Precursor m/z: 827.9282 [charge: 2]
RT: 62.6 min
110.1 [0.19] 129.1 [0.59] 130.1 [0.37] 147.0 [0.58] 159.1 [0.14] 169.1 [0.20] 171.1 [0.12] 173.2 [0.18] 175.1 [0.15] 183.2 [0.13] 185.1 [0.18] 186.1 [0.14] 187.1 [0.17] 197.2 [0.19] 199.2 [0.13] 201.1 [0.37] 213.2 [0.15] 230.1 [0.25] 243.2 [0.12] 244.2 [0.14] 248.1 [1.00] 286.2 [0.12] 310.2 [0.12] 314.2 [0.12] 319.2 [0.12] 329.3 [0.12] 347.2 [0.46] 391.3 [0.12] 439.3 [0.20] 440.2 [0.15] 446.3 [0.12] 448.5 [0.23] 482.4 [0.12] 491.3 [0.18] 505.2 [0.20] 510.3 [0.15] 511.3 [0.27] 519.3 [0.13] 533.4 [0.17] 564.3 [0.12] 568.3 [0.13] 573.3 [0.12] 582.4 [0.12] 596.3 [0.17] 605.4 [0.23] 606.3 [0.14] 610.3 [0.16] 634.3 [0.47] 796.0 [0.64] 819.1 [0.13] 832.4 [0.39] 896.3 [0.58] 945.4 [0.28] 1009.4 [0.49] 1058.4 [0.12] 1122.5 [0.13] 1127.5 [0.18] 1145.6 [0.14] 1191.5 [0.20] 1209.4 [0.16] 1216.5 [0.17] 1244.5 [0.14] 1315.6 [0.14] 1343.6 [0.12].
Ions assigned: 129.1 a1, 147.0 y1, 230.1 y2-H2O, 244.2 b2, 248.1 y2, 347.2 y3, 391.3 b3, 446.3 y4, 491.3 a4, 505.2 b8 2+, 511.3 y9 2+, 519.3 b4, 533.4 y5, 605.4 b10 2+, 634.3 b5, 819.1 prec-H2O 2+, 896.3 b7, 1009.4 b8, 1122.5 b9, 1191.5 b10-H2O, 1209.4 b10
Top candidate: RSFQDM[Oxidation]DLISVVTK [0.99]
PTMs: oxidation on M6; Chemical formula: C71H119N19O24S; Calculated mass: 1653.8396 Da; Precursor error: +1.4 ppm; Bond coverage: 11 of 13; Protein: Uncharacterized protein (SPN3US_0022, G5DEB5); Location: 482-495; Species: Salmonella phage

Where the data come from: This one is from Salmonella phage SPN3US. Sample details: material: cells; medium: M9CA medium with glucose. The digesting enzyme was trypsin. MS used: Orbitrap Fusion Lumos. MS2 resolution: low (0.5 m/z tolerance).